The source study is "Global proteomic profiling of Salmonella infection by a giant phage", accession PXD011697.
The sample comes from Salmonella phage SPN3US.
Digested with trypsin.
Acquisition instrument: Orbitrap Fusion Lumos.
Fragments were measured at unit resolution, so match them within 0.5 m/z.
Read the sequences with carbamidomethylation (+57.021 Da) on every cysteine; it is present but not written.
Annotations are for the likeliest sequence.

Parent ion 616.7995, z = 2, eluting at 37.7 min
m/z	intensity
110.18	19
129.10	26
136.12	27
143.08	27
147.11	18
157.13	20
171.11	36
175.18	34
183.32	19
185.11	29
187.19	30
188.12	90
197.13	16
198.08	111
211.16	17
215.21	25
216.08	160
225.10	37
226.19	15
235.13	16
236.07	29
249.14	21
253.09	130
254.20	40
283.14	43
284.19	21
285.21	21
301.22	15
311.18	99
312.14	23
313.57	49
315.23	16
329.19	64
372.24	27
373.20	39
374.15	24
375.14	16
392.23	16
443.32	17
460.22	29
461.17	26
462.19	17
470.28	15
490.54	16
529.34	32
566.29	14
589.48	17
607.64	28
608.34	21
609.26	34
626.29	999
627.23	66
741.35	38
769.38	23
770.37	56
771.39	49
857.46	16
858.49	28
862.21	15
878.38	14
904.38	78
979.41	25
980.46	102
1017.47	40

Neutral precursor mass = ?
With 1.00728 as the proton mass, (m/z − 1.00728) × 2 = 1231.584 Da.

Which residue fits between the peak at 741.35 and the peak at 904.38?
The step is 163.03; tyrosine (Y) has residue mass 163.06 and matches it.

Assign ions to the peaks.
175.18: y1, 529.34: y4, 626.29: y5, 741.35: y6, 904.38: y7, 1017.47: y8, 216.08: b2, 329.19: b3, 609.26: y5-NH3, 198.08: b2-H2O, 311.18: b3-H2O, 188.12: a2, 136.12: immonium Y, 627.23: y5 iso1

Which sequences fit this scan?
NTIYDPPQER [secure]

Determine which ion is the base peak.
The peak at m/z 626.29 comes from y5, that is, the last 5 residues (PPQER), charge 1+.